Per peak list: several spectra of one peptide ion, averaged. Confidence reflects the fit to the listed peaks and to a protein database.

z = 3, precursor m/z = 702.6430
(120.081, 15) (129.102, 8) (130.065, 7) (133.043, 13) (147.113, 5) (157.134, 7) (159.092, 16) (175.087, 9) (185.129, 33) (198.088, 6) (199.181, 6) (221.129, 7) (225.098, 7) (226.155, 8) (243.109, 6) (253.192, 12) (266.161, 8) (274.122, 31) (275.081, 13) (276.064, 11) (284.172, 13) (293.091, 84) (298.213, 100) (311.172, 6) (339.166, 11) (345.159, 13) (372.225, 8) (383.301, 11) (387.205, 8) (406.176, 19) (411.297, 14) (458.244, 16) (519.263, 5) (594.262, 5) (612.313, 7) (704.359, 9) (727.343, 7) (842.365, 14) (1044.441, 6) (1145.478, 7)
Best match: IPSSGDLSESDDWSEEPKQ (prob. 60%)
Fragment annotation: imm W (159.092); y3+ (372.225); y5-H2O+ (612.313)

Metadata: Derived from Escherichia coli. Fragmentation method: HCD.